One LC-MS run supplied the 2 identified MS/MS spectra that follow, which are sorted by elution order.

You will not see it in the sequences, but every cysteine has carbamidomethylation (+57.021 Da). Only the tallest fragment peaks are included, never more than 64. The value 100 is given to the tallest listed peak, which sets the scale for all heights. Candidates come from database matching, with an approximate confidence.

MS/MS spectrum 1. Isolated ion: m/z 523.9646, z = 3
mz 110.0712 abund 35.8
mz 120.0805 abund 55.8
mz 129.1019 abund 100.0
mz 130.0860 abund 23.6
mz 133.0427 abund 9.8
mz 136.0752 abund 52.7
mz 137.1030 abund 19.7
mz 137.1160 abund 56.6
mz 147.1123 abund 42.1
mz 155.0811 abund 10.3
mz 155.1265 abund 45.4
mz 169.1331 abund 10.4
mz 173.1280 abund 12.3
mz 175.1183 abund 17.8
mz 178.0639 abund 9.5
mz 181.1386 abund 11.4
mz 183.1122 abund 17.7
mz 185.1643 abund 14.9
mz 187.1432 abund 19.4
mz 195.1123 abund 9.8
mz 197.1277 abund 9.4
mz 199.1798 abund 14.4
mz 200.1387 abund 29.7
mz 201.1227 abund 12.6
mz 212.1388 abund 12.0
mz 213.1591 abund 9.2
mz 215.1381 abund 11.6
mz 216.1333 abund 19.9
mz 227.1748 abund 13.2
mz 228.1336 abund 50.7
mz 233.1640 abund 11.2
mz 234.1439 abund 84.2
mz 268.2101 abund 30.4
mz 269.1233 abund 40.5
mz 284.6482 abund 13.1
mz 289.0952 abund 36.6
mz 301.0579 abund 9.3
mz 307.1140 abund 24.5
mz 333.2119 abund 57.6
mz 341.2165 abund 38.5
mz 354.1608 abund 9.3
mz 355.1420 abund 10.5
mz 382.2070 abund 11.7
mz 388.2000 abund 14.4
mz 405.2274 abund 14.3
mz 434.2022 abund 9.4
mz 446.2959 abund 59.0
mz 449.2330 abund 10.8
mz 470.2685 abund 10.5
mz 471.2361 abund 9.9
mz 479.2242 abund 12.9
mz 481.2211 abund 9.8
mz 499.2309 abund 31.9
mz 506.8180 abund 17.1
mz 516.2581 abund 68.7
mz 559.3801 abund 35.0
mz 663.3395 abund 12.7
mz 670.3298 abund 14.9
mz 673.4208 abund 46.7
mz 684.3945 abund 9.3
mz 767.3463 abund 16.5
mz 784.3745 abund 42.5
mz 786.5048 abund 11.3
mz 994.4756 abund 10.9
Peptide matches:
  KVCQPGNLNILVSK, probability 99%
Mass error: +0.7 ppm; Matched intensity: 51%; Cleavages seen: 10 of 13; Protein: Cysteine-rich motor neuron 1 protein (CRIM1, Q9NZV1)
Annotated peaks: 129.10: y1-H2O | 130.09: y1-NH3 | 133.04: imm. C(cam) | 147.11: y1 | 215.14: y4-NH3 2+ | 216.13: y2-H2O | 234.14: y2 | 269.12: int. PGN | 333.21: y3 | 341.22: int. LNI | 382.21: int. PGNL | 388.20: b3 | 446.30: y4 | 449.23: b8 2+ | 499.23: b4-NH3 | 516.26: b4 | 559.38: y5 | 663.34: y12-NH3 2+ | 670.33: b6 | 673.42: y6 | 767.35: b7-NH3 | 784.37: b7 | 786.50: y7 | 994.48: b9-NH3

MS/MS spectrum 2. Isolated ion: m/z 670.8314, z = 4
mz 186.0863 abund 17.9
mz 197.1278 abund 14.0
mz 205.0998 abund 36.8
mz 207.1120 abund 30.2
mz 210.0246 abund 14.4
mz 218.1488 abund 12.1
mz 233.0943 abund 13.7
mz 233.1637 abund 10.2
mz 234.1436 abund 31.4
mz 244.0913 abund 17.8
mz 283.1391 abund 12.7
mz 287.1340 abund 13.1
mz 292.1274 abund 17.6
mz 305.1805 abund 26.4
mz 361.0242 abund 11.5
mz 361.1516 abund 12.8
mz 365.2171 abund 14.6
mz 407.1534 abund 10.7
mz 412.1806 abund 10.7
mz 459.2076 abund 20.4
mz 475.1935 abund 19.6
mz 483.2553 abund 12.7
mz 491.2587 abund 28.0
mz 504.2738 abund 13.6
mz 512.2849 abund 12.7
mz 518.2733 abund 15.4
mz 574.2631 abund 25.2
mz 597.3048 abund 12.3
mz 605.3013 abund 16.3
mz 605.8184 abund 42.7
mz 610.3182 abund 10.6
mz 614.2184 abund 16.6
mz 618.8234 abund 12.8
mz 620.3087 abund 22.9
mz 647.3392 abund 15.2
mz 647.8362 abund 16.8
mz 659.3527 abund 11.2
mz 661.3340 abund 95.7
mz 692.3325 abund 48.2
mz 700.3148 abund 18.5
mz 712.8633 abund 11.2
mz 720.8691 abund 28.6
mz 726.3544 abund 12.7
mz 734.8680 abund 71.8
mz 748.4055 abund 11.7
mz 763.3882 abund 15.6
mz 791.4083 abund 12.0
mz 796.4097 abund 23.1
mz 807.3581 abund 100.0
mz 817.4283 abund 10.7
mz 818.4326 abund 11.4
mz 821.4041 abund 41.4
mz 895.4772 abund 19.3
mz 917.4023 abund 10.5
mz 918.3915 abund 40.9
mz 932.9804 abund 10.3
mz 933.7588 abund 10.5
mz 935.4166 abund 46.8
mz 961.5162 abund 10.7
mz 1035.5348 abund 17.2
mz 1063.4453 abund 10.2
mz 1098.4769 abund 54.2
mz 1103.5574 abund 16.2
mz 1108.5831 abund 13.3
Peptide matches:
  TMQNVKHPVTGQFLYQDSNWASK at M+1, probability 90%
Matched intensity: 64%; Cleavages seen: 16 of 22; Protein: Transferrin receptor protein 1 (TFRC, P02786)
Annotated peaks: 186.09: int. GQ | 197.13: int. PV | 205.10: a2 | 233.09: b2 | 234.14: y2 | 244.09: int. QD | 287.13: int. TGQ | 292.13: int. YQ | 305.18: y3 | 361.15: b3 | 407.15: int. YQD | 459.21: y8-H2O 2+ | 475.19: b4 | 483.26: int. PVTGQ | 491.26: y4 | 518.27: b9 2+ | 574.26: b5 | 597.30: b11 2+ | 605.30: y5 | 661.33: b12 2+ | 692.33: y6 | 726.35: b13-NH3 2+ | 734.87: b13 2+ | 791.41: b14 2+ | 807.36: y7 | 821.40: b7-H2O | 917.40: y8-H2O | 918.39: y8-NH3 | 935.42: y8 | 1035.53: b9 | 1098.48: y9

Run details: Source organism: Homo sapiens. Experimental condition: strain: MDA-MB-231; material: conditioned medium (secretome); method: SILAC, Q Exactive. Digestion: trypsin. Fragmentation: HCD.